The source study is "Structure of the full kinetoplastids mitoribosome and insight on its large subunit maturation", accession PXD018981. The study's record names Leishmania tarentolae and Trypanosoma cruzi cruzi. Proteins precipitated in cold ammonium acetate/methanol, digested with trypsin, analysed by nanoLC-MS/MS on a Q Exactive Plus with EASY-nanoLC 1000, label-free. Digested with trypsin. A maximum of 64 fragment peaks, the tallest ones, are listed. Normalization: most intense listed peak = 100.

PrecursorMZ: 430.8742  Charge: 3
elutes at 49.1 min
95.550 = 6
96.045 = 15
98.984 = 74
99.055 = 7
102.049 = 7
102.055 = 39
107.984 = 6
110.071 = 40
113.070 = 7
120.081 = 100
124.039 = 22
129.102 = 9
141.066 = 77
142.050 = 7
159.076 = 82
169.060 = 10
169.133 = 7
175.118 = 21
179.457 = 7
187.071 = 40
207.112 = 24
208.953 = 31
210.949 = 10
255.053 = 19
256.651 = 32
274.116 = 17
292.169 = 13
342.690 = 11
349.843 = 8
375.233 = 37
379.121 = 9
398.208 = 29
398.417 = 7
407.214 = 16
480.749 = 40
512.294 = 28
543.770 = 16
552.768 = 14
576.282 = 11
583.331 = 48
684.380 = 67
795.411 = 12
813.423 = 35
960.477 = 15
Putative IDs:
1. GEGSFETAHSIR	secure, 99%
Chemical formula: C54H83N17O20
Calculated monoisotopic mass: 1289.6000 Da
Mass error: +0.6 ppm
Bond coverage: 9 of 11
Order not shown by the fragments: G1-E2, S10-I11
Assigned peaks: 102.06 is imm E, 110.07 is imm H, 120.08 is imm F, 159.08 is a2, 169.06 is b2-H2O, 175.12 is y1, 187.07 is b2, 256.65 is y4++, 292.17 is y5++, 342.69 is y6++, 349.84 is y9+++, 375.23 is y3, 398.21 is y7-H2O++, 407.21 is y7++, 480.75 is y8++, 512.29 is y4, 543.77 is y10-H2O++, 552.77 is y10++, 583.33 is y5, 684.38 is y6, 795.41 is y7-H2O, 813.42 is y7, 960.48 is y8